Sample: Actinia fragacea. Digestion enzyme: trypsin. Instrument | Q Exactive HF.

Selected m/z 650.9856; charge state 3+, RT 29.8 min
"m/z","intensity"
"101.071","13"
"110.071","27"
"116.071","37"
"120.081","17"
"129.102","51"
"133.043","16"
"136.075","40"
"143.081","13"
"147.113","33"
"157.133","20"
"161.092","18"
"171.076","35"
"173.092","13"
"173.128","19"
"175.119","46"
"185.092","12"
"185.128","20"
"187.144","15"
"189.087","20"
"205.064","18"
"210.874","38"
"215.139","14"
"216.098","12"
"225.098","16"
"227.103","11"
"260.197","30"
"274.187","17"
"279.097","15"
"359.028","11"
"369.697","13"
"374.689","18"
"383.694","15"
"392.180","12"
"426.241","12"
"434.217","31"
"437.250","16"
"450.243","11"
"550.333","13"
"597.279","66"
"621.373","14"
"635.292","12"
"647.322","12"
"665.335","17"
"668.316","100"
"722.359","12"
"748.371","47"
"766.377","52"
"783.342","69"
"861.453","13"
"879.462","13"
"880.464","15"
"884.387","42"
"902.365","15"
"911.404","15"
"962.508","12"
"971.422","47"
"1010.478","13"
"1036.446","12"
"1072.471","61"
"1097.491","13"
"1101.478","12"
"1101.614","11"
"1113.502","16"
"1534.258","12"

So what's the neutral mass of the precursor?
The m/z less the proton mass (1.00728), all multiplied by 3, is 1949.935 Da.

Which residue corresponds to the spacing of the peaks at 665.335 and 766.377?
A difference of 101.042 is observed; it matches threonine (T), residue mass 101.048.

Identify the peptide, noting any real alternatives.
LAQHSQTLTSTDAYC[Carbamidomethyl]VR 0.99

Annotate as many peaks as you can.
668.316 y5+
783.342 y6+
597.279 y4+
1072.471 y9+
766.377 b7+
971.422 y8+
748.371 b7-H2O+
175.119 y1+
884.387 y7+
136.075 imm. Y
171.076 int(TS-H2O)
434.217 y3+
110.071 imm. H
157.133 a2+
189.087 int(TS)
185.128 b2+
161.092 int(TS-CO)
374.689 b7-H2O++
665.335 b6+
274.187 y2+
225.098 int(HS)
133.043 imm. C(cam)
383.694 b7++
187.144 int(TL-CO)
215.139 int(TL)
861.453 b8-H2O+
101.071 imm. Q
879.462 b8+
647.322 b6-H2O+
635.292 y11-NH3++
962.508 b9-H2O+
216.098 int(SQ)
392.180 y6++
450.243 b4+

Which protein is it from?
T-complex protein 1 subunit delta (LOC116287567, A0A6P8HBP9, Actinia tenebrosa), residues 434 to 450.

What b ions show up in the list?
b2, b4, b6, b7 and b8.